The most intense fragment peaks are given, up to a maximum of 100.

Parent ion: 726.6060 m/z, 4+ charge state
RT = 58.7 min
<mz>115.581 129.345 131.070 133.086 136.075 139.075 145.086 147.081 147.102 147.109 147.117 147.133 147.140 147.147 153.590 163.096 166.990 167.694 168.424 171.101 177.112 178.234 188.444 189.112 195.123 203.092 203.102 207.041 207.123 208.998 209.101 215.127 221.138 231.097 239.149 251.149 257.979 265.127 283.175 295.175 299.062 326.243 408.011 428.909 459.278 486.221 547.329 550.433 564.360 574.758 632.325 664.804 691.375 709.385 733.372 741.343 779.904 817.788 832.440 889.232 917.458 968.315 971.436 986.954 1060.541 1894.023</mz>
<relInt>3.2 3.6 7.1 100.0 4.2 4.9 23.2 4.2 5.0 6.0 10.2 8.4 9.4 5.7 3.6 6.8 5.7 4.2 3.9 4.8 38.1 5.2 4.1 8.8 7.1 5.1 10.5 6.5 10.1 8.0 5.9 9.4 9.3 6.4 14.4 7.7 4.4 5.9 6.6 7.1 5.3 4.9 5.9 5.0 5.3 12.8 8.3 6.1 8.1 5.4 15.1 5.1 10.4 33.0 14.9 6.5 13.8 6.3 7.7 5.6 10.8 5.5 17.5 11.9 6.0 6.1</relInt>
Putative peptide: TEEKPQEEVSSTPSDKAEVVTPTSAEK
Est. probability: 90%
Competing matches: none
Chemical formula: C121H199N31O51; Calculated monoisotopic mass: 2902.3931 Da; Explained intensity: 21%; Backbone bonds with an ion: 9 of 26; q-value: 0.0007; Source protein: Beta-N-acetylhexosaminidase (strH, P49610); Neutral mass: 2902.395 Da; Order not fixed by the main ion series: T1-E2, E3-E8, S10-T12, P13-A17, P22-K27
Marked peaks: y6 632.33, y7 733.37, y8 832.44, y10 1060.54, y15++ 779.90, y18++ 917.46, b2 231.10, b8 971.44, b8++ 486.22, b18++ 986.95, y4-NH3++ 209.10, b12-NH3++ 664.80, a2 203.10

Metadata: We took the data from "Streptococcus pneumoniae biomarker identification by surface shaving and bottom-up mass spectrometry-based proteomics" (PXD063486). Sampled organism(s): Streptococcus pneumoniae. Surface proteomics of 11 genetically diverse clinical Streptococcus pneumoniae strains, selected by pan-genome analysis, to find species-specific protein and peptide biomarkers for diagnostics and treatment targets. Each strain was surface-shaved with trypsin in three biological replicates and analysed by label-free LC-MS/MS. enzyme=trypsin.